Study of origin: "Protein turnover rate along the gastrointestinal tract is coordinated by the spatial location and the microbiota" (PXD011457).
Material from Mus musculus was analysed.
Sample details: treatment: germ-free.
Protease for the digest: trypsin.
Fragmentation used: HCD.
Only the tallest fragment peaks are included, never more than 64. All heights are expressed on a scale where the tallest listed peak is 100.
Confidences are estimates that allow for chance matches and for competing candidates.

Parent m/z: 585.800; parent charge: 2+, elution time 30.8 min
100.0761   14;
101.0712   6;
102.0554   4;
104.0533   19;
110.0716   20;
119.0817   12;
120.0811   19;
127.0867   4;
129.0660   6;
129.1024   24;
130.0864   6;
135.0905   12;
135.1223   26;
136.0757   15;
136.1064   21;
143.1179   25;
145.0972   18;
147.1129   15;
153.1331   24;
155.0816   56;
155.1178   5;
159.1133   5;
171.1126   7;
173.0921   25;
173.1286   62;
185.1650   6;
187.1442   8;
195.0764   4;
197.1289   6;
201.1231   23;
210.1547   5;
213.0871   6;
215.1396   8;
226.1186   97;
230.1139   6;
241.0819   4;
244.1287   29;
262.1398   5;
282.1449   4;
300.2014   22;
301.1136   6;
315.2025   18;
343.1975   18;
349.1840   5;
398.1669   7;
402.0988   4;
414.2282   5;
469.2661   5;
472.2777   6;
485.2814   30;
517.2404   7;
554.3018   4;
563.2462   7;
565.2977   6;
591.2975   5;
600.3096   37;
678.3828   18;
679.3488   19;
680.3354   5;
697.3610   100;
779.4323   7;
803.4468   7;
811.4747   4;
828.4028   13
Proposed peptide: ATAVMPDGQFK[+6.0201], almost certain
PTMs: a heavy SILAC label on K11
Chemical formula: C45[13C]6H81N13O16S
Calculated monoisotopic mass: 1169.5846 Da
Explained intensity: 64%
Cleavages seen: 8 of 10
Species: Mus musculus
Neutral mass: 1169.585 Da
Residues the ladder does not order: A1-T2, G8-Q9
Annotation:
- y1, 153.13
- y2, 300.20
- y4, 485.28
- y5, 600.31
- y6, 697.36
- y6^2, 349.18
- y7, 828.40
- b2, 173.09
- b3, 244.13
- b4, 343.20
- y1-H2O, 135.12
- y1-NH3, 136.11
- y6-H2O, 679.35
- y6-NH3, 680.34
- b2-H2O, 155.08
- b3-H2O, 226.12
- a2, 145.10
- a4, 315.20
- internal AV-CO, 143.12
- internal AV, 171.11
- internal PD, 213.09
- internal DGQ, 301.11
- internal PDGQ, 398.17
- imm Q, 101.07
- imm M, 104.05
- imm F, 120.08